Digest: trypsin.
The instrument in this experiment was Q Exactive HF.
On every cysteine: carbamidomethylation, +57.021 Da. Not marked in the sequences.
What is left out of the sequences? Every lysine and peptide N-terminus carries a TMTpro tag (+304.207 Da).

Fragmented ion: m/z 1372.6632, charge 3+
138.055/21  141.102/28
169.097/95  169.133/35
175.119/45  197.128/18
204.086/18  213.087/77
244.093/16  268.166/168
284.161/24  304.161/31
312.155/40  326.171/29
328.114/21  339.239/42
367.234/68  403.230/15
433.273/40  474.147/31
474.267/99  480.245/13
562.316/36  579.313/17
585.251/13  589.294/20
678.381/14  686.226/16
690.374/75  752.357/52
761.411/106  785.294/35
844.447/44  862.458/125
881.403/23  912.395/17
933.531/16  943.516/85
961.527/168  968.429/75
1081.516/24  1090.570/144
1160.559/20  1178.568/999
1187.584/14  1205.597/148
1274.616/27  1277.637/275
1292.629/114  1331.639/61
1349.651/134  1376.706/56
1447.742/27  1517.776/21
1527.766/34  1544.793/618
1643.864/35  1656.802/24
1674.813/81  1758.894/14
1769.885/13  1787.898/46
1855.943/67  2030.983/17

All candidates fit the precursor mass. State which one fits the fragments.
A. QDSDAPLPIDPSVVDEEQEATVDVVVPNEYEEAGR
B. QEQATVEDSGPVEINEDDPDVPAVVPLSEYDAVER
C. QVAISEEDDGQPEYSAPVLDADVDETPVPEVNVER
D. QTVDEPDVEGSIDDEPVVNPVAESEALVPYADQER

QEQATVEDSGPVEINEDDPDVPAVVPLSEYDAVER, option B. Matched fragment ions of the b and y series: 2 for A, 30 for B, 4 for C and 4 for D.

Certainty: 0.99
Fragment matches: 175.119 [y1], 304.161 [y2], 403.230 [y3], 474.267 [y4], 589.294 [y5], 752.357 [y6], 881.403 [y7], 968.429 [y8], 1081.516 [y9], 1178.568 [y10], 1277.637 [y11], 1376.706 [y12], 1447.742 [y13], 1544.793 [y14], 1643.864 [y15], 1758.894 [y16], 1855.943 [y17], 433.273 [b1], 562.316 [b2], 690.374 [b3], 761.411 [b4], 862.458 [b5], 961.527 [b6], 1090.570 [b7], 1205.597 [b8], 1292.629 [b9], 1349.651 [b10], 1674.813 [b13], 1787.898 [b14], 2030.983 [b16], 1160.559 [y10-H2O], 844.447 [b5-H2O], 943.516 [b6-H2O], 1187.584 [b8-H2O], 1274.616 [b9-H2O], 1331.639 [b10-H2O], 1527.766 [b12-H2O], 1656.802 [b13-H2O], 1769.885 [b14-H2O], 933.531 [a6], 141.102 [internal-PA-CO], 169.097 [internal-PA], 169.133 [internal-PV-CO], 197.128 [internal-PV], 213.087 [internal-DP], 244.093 [internal-NE], 268.166 [internal-VPA], 312.155 [internal-PDV], 326.171 [internal-PVE], 328.114 [internal-DDP], 367.234 [internal-VPAV], 474.147 [internal-NEDD], 480.245 [internal-PDVPA], 579.313 [internal-PDVPAV]